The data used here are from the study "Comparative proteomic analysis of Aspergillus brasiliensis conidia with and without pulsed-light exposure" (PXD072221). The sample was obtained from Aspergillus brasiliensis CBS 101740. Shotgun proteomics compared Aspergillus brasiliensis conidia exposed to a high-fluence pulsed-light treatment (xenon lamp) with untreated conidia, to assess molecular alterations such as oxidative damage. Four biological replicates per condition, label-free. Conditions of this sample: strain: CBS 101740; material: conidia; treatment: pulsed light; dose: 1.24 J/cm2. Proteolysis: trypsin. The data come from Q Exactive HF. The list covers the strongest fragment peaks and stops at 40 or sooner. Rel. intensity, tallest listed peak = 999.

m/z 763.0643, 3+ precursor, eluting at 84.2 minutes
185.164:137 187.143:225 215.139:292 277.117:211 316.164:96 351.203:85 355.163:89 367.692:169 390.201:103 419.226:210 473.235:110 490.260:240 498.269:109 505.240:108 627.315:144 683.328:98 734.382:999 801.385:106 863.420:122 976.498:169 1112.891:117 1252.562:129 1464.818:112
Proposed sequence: TILWNGPPGVFELEPFANGTK - 0.90
Mods: none
Calculated monoisotopic mass: 2286.1685 Da
Explained intensity: 79%
Backbone bonds with an ion: 6 of 20
Species: Aspergillus brasiliensis
Precursor neutral mass: 2286.171 Da
Peak identities:
* 187.143 = a2
* 215.139 = b2
* 277.117 = internal-FE
* 316.164 = internal-PFA
* 351.203 = internal-PPGV
* 367.692 = y7++
* 390.201 = internal-FEL
* 419.226 = y4
* 473.235 = y5-NH3
* 490.260 = y5
* 498.269 = internal-PPGVF
* 627.315 = internal-PPGVFE
* 734.382 = y7
* 863.420 = y8
* 976.498 = y9